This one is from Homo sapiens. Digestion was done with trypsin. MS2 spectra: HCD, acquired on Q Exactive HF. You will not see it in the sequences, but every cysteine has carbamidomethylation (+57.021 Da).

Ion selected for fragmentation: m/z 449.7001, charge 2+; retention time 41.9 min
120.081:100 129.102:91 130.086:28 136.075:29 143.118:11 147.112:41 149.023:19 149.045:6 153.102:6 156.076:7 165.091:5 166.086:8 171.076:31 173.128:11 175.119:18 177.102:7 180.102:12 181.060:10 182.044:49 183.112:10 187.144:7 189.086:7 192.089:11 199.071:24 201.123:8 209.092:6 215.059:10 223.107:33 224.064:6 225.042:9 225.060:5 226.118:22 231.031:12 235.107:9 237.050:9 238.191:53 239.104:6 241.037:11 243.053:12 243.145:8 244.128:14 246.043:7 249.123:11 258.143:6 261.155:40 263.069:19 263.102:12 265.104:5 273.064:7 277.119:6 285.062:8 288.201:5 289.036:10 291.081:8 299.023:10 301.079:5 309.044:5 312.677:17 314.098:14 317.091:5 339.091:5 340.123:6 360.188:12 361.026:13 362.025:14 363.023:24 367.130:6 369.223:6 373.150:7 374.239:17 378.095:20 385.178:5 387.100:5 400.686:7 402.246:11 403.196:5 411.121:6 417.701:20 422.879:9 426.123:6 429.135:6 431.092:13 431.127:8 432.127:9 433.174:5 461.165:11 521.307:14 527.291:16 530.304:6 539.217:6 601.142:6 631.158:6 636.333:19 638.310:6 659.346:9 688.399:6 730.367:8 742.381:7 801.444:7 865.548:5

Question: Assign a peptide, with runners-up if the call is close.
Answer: DM[Oxidation]DFLNK (99%)

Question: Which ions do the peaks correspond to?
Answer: 147.112 [y_1+], 261.155 [y_2+], 374.239 [y_3+], 521.307 [y_4+], 636.333 [y_5+], 263.069 [b_2+], 378.095 [b_3+], 129.102 [y_1-H2O+], 130.086 [y_1-NH3+], 243.145 [y_2-H2O+], 244.128 [y_2-NH3+], 199.071 [b_2-CH4SO+], 314.098 [b_3-CH4SO+], 461.165 [b_4-CH4SO+], 417.701 [precursor-CH4SO++], 120.081 [Imm-F]

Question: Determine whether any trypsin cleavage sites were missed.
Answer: Missed sites: 0.

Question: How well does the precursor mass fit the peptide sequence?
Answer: The expected m/z is 449.7024, making the error -5.1 ppm.

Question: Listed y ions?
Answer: y1, y2, y3, y4 and y5.